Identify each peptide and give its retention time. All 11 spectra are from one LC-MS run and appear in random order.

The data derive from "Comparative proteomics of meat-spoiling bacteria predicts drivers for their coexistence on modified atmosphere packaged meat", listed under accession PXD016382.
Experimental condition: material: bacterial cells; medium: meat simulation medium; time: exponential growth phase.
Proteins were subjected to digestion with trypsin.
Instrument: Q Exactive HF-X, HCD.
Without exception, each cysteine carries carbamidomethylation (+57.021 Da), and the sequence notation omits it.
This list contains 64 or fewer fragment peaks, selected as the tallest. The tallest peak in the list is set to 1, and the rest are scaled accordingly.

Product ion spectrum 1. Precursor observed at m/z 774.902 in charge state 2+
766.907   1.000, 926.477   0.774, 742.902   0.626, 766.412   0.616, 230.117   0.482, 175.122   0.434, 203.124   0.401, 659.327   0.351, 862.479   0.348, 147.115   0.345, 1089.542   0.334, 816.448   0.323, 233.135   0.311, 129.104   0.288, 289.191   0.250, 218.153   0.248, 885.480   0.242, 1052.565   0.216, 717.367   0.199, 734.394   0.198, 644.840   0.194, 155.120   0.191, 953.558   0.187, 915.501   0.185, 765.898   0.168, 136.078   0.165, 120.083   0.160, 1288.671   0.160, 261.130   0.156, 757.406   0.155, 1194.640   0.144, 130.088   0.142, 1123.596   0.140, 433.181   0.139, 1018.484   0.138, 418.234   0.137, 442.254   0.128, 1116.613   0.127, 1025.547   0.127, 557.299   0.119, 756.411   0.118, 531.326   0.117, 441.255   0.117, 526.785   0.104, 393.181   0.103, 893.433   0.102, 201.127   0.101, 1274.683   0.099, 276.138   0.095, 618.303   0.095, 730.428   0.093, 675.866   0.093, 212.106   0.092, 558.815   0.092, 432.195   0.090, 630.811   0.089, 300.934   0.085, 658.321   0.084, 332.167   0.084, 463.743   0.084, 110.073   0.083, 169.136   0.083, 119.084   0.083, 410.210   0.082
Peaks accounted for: 147.115 [y1], 218.153 [y2], 289.191 [y3], 418.234 [y4], 531.326 [y5], 953.558 [y9], 1116.613 [y10], 558.815 [y10(2+)], 1288.671 [y12], 644.840 [y12(2+)], 261.130 [b2], 433.181 [b4], 1018.484 [b9], 630.811 [b11(2+)], 129.104 [y1-H2O], 130.088 [y1-NH3], 201.127 [y2-NH3], 233.135 [a2], 742.902 [parent-CH4SO(2+)], 765.898 [parent-H2O(2+)], 110.073 [imm H], 136.078 [imm Y]
Peptide: M[+15.9949]LGDYHSVVIEAAK
How sure: 99%
Apparently also in the isolation window: QAGVAAHVVAEINDR [z=2] - 175.122 [y1], 717.367 [y6], 915.501 [y8], 1052.565 [y9], 1123.596 [y10], 1194.640 [y11]
RT: 42.1 min

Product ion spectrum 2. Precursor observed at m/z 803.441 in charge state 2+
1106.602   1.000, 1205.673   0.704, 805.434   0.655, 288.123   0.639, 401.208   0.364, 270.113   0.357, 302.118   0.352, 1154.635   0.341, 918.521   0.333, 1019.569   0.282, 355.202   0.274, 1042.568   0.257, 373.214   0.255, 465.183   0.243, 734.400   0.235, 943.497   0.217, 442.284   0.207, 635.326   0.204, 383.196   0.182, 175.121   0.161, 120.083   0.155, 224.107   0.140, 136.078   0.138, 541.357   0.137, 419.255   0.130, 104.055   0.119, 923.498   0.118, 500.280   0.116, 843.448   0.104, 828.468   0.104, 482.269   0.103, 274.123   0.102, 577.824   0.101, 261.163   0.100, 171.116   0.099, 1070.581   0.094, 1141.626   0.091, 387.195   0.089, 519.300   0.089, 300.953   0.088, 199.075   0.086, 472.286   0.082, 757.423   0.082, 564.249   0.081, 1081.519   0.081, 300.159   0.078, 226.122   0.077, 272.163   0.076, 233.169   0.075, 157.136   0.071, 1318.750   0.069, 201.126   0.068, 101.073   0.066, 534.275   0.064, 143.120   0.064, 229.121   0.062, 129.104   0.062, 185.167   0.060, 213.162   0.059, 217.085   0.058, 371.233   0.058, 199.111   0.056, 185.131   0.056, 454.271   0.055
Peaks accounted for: 175.121 [y1], 534.275 [y4], 635.326 [y5], 734.400 [y6], 805.434 [y7], 918.521 [y8], 1019.569 [y9], 1106.602 [y10], 1205.673 [y11], 1318.750 [y12], 217.085 [b2], 288.123 [b3], 401.208 [b4], 500.280 [b5], 199.075 [b2-H2O], 270.113 [b3-H2O], 383.196 [b4-H2O], 482.269 [b5-H2O], 373.214 [a4], 472.286 [a5], 143.120 [internal-AV-CO], 157.136 [internal-AI-CO], 171.116 [internal-AV], 185.131 [internal-AI], 185.167 [internal-IV-CO], 201.126 [internal-VT], 213.162 [internal-IV], 229.121 [internal-DL], 272.163 [internal-SAI], 371.233 [internal-SAIV], 387.195 [internal-AVTD], 104.055 [imm M]
Peptide: ESAIVSTIAVTDLMR
How sure: 99%
RT: 58.9 min

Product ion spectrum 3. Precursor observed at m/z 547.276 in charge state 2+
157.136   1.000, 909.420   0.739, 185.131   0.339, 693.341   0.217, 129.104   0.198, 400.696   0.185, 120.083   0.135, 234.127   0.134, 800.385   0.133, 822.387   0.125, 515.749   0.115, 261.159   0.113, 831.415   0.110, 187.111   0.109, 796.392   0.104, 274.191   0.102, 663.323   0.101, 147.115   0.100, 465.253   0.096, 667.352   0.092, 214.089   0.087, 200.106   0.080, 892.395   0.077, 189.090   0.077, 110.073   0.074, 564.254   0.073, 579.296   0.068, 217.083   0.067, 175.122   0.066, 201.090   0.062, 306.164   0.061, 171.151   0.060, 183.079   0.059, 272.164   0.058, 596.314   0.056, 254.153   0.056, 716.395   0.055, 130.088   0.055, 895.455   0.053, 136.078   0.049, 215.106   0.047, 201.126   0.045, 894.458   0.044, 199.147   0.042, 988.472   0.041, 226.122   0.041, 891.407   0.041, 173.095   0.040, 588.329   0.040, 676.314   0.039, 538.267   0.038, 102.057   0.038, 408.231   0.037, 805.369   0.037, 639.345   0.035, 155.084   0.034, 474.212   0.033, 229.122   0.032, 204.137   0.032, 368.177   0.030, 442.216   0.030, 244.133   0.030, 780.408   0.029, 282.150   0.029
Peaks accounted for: 147.115 [y1], 261.159 [y2], 408.231 [y3], 465.253 [y4], 579.296 [y5], 693.341 [y6], 822.387 [y7], 909.420 [y8], 185.131 [b2], 272.164 [b3], 129.104 [y1-H2O], 130.088 [y1-NH3], 244.133 [y2-NH3], 676.314 [y6-NH3], 891.407 [y8-H2O], 892.395 [y8-NH3], 254.153 [b3-H2O], 157.136 [a2], 538.267 [parent-H2O(2+)], 189.090 [internal-SE-CO], 201.126 [internal-LS], 217.083 [internal-SE], 102.057 [imm E], 120.083 [imm F]
Peptide: ALSENNGFNK
How sure: 99%
RT: 29.5 min

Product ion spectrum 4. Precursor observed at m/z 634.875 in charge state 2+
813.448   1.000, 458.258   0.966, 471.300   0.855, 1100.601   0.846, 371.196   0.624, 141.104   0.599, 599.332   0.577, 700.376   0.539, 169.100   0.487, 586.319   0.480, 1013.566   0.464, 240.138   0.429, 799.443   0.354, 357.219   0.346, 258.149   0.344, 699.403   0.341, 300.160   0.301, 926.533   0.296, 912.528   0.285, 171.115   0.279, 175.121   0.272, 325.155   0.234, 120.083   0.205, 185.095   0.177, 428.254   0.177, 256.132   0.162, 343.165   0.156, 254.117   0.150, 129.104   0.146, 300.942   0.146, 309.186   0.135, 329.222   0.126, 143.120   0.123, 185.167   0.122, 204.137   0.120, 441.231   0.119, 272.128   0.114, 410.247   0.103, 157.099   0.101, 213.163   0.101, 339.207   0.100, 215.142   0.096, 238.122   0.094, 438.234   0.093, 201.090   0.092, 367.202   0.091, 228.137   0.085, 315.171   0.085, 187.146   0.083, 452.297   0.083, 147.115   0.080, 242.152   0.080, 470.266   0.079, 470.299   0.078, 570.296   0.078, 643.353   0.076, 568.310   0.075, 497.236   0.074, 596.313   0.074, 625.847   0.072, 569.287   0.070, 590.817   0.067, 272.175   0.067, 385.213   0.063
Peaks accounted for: 147.115 [y1], 204.137 [y2], 471.300 [y5], 643.353 [y7], 700.376 [y8], 799.443 [y9], 912.528 [y10], 258.149 [b3], 357.219 [b4], 129.104 [y1-H2O], 240.138 [b3-H2O], 339.207 [b4-H2O], 452.297 [b5-H2O], 329.222 [a4], 228.137 [internal-GIG]
Peptide: GSLVLVGGDPGIGK
How sure: 98%
Apparently also in the isolation window: APSSINLQPWR [z=2] - 169.100 [b2], 175.121 [y1], 256.132 [b3], 343.165 [b4], 458.258 [y3], 570.296 [b6], 586.319 [y4], 699.403 [y5], 813.448 [y6], 926.533 [y7], 1013.566 [y8], 1100.601 [y9]
RT: 48.3 min

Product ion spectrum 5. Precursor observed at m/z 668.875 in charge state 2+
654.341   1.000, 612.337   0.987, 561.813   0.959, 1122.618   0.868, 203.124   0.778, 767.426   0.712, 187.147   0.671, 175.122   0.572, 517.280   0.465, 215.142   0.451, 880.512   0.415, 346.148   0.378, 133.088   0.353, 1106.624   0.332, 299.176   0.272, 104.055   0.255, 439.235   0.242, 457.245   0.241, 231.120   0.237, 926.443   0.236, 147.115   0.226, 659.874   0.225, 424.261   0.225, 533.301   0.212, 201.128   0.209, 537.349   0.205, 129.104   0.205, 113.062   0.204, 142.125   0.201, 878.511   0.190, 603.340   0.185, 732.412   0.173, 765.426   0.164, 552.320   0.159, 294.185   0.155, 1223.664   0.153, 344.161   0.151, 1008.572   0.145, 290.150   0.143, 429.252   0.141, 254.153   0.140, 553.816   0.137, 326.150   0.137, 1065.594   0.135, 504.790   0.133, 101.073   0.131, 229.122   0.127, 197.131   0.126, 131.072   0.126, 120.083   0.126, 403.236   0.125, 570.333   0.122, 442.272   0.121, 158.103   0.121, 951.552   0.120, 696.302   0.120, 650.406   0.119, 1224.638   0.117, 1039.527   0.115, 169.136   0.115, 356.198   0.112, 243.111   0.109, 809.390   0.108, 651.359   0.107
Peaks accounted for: 147.115 [y1], 294.185 [y2], 765.426 [y6], 878.511 [y7], 1106.624 [y9], 553.816 [y9(2+)], 231.120 [b2], 346.148 [b3], 129.104 [y1-H2O], 203.124 [a2], 104.055 [imm M], 120.083 [imm F]
Peptide: MVDLLDKEVFK
How sure: 99%
RT: 51.4 min

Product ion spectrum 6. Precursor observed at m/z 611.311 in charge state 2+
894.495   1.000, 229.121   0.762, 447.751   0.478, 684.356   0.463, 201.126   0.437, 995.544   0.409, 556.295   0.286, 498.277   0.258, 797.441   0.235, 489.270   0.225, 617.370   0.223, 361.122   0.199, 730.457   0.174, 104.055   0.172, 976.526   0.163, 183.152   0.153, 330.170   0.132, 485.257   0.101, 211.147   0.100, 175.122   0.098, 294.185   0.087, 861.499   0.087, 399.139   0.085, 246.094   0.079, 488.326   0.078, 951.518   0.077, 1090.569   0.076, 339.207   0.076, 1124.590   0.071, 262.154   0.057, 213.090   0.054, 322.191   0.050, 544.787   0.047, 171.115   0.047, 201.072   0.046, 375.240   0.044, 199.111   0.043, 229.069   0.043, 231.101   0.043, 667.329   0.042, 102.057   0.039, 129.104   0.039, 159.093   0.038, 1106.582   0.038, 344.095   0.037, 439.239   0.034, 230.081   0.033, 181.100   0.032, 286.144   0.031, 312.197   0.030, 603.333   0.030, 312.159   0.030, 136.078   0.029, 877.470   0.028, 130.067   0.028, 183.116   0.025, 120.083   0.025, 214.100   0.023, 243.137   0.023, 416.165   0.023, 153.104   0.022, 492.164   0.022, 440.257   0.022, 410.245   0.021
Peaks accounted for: 175.122 [y1], 262.154 [y2], 375.240 [y3], 488.326 [y4], 617.370 [y5], 730.457 [y6], 861.499 [y7], 976.526 [y8], 1090.569 [y9], 246.094 [b2], 361.122 [b3], 492.164 [b4], 229.069 [b2-NH3], 344.095 [b3-NH3], 102.057 [imm E], 104.055 [imm M]
Peptide: MNDMIELISR
How sure: 99%
RT: 54.4 min

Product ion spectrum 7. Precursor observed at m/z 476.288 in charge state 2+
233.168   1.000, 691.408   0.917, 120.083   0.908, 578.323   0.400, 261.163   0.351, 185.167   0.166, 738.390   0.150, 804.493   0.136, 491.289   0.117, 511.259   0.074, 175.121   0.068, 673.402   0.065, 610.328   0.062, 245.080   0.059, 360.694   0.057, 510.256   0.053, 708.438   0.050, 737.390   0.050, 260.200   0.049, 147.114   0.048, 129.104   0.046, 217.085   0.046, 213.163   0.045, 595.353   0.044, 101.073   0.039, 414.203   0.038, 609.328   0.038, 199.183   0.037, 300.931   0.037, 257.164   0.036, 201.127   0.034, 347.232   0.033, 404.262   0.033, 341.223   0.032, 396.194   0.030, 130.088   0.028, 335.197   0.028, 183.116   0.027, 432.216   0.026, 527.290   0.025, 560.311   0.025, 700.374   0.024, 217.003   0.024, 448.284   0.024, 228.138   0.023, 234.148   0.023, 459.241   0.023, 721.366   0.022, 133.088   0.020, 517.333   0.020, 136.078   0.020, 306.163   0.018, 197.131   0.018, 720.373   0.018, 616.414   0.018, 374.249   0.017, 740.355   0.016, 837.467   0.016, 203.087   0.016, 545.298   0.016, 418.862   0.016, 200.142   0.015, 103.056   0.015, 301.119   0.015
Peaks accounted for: 147.114 [y1], 260.200 [y2], 347.232 [y3], 491.289 [y5], 578.323 [y6], 691.408 [y7], 804.493 [y8], 261.163 [b2], 374.249 [b3], 129.104 [y1-H2O], 130.088 [y1-NH3], 560.311 [y6-H2O], 673.402 [y7-H2O], 233.168 [a2], 183.116 [internal-LS-H2O], 201.127 [internal-LS], 120.083 [imm F]
Peptide: FLLSSGSLK
How sure: 99%
Apparently also in the isolation window: LVQVGFMR [z=2] - 175.121 [y1], 213.163 [b2], 306.163 [y2], 341.223 [b3], 510.256 [y4], 609.328 [y5], 737.390 [y6]
RT: 46.6 min

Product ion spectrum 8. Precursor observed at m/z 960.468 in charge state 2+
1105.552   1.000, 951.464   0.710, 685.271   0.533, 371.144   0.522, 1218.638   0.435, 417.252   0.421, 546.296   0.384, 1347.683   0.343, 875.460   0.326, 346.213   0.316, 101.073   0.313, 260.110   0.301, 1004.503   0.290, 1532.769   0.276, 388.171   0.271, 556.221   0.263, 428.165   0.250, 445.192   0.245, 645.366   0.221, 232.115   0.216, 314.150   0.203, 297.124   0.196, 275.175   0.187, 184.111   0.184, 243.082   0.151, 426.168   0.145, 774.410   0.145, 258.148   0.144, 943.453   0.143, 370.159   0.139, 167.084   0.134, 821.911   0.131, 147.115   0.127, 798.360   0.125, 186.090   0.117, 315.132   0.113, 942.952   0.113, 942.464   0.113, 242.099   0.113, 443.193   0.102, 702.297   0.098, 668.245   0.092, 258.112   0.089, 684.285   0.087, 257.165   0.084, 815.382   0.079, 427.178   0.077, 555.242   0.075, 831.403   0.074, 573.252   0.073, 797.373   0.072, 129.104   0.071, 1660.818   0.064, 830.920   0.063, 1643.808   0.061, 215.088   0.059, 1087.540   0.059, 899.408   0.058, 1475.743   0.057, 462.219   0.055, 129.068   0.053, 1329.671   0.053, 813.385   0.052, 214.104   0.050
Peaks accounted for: 147.115 [y1], 275.175 [y2], 346.213 [y3], 417.252 [y4], 546.296 [y5], 645.366 [y6], 774.410 [y7], 875.460 [y8], 1004.503 [y9], 1105.552 [y10], 1218.638 [y11], 1347.683 [y12], 1475.743 [y13], 1532.769 [y14], 1660.818 [y15], 830.920 [y15(2+)], 260.110 [b2], 388.171 [b3], 445.192 [b4], 573.252 [b5], 702.297 [b6], 815.382 [b7], 129.104 [y1-H2O], 257.165 [y2-H2O], 258.148 [y2-NH3], 1087.540 [y10-H2O], 1329.671 [y12-H2O], 1643.808 [y15-NH3], 821.911 [y15-H2O(2+)], 242.099 [b2-H2O], 243.082 [b2-NH3], 370.159 [b3-H2O], 371.144 [b3-NH3], 427.178 [b4-H2O], 428.165 [b4-NH3], 555.242 [b5-H2O], 556.221 [b5-NH3], 684.285 [b6-H2O], 685.271 [b6-NH3], 797.373 [b7-H2O], 798.360 [b7-NH3], 899.408 [b8-NH3], 101.073 [a1], 232.115 [a2], 951.464 [parent-H2O(2+)], 186.090 [internal-QG], 258.112 [internal-QE], 297.124 [internal-GQE-H2O], 314.150 [internal-QGQ], 315.132 [internal-GQE], 443.193 [internal-QGQE]
Peptide: QMQGQEITETEVEAAQK
How sure: 99%
RT: 39.6 min

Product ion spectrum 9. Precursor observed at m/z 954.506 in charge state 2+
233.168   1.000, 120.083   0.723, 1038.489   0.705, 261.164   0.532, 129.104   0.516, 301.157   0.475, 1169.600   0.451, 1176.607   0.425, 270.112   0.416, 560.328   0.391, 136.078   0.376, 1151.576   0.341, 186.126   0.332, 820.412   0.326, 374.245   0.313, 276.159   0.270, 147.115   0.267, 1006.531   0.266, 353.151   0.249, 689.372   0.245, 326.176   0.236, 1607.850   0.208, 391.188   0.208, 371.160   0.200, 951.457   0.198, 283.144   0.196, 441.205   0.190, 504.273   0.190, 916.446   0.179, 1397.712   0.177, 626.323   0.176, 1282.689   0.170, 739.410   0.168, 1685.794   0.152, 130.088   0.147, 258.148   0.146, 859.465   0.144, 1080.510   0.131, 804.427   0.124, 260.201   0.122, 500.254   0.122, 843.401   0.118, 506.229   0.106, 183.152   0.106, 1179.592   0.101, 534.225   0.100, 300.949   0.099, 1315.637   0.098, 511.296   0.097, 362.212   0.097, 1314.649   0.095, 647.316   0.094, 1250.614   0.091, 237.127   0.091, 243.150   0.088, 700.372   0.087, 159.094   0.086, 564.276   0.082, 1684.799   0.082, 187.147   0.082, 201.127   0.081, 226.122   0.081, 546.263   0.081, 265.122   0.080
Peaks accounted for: 147.115 [y1], 276.159 [y2], 391.188 [y3], 504.273 [y4], 859.465 [y7], 1006.531 [y8], 1169.600 [y9], 1282.689 [y10], 1397.712 [y11], 1607.850 [y13], 804.427 [y13(2+)], 186.126 [b2], 301.157 [b3], 511.296 [b5], 626.323 [b6], 739.410 [b7], 129.104 [y1-H2O], 130.088 [y1-NH3], 258.148 [y2-H2O], 283.144 [b3-H2O], 326.176 [internal-DPL], 441.205 [internal-DPLD], 120.083 [imm F], 136.078 [imm Y]
Peptide: GKDPLDIYFNQLLDEK
How sure: 99%
Apparently also in the isolation window: LFTDSLANKGEPGDTYLSMMEWNIK [z=3] - 260.201 [y2], 261.164 [b2], 362.212 [b3], 374.245 [y3], 560.328 [y4], 564.276 [b5], 689.372 [y5], 820.412 [y6], 951.457 [y7], 1038.489 [y8], 1151.576 [y9], 1176.607 [b11], 1314.649 [y10], 1684.799 [y14]
RT: 60.1 min

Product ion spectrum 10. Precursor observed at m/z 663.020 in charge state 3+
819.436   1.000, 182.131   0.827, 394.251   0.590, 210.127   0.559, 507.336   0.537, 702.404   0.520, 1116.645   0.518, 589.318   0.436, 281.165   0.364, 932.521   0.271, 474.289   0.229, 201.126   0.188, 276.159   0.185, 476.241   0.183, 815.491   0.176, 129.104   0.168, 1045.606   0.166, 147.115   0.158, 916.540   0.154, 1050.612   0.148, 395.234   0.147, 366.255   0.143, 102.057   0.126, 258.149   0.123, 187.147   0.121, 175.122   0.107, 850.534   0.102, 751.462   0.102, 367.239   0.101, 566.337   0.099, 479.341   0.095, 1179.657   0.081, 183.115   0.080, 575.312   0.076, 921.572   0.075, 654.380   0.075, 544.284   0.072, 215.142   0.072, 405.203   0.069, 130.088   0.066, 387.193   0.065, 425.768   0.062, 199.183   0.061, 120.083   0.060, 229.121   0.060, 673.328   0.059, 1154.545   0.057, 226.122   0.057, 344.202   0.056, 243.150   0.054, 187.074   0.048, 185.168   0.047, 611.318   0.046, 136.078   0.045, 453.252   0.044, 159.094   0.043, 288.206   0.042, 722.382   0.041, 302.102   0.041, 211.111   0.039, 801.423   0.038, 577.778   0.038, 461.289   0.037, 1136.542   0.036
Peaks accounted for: 175.122 [y1], 288.206 [y2], 474.289 [y3], 589.318 [y4], 702.404 [y5], 815.491 [y6], 916.540 [y7], 229.121 [b2], 211.111 [b2-H2O], 453.252 [b4-H2O], 566.337 [b5-H2O], 1154.545 [b11-H2O], 577.778 [b11-H2O(2+)], 102.057 [a1], 201.126 [a2], 302.102 [internal-GED], 159.094 [imm W]
Peptide: EVNKIGEDGETLIDWIR
How sure: 99%
RT: 57.5 min

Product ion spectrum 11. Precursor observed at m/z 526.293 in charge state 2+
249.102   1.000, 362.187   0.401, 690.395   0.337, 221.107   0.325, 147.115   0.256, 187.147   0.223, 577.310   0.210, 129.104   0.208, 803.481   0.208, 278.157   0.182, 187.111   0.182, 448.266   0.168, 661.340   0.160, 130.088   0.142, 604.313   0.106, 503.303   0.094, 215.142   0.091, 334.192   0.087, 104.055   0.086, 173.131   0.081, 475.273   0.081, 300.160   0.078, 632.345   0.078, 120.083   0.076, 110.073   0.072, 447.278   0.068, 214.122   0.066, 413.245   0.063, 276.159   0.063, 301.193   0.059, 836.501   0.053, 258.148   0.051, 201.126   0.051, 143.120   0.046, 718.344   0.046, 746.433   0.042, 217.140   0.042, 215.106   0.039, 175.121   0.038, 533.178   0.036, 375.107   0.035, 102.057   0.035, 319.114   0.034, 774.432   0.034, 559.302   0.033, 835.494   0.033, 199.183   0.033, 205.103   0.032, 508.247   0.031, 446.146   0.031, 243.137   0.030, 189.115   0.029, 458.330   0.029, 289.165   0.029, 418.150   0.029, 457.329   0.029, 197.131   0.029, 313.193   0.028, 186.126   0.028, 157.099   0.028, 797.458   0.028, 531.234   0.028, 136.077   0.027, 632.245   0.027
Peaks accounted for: 147.115 [y1], 278.157 [y2], 448.266 [y4], 577.310 [y5], 690.395 [y6], 803.481 [y7], 249.102 [b2], 362.187 [b3], 475.273 [b4], 604.313 [b5], 661.340 [b6], 774.432 [b7], 129.104 [y1-H2O], 130.088 [y1-NH3], 559.302 [y5-H2O], 221.107 [a2], 334.192 [a3], 447.278 [a4], 746.433 [a7], 215.142 [internal-IE-CO], 243.137 [internal-IE], 300.160 [internal-IEG], 413.245 [internal-IIEG], 102.057 [imm E], 104.055 [imm M], 110.073 [imm H]
Peptide: [-17.0265]-QHIIEGLMK
How sure: 99%
RT: 49.2 min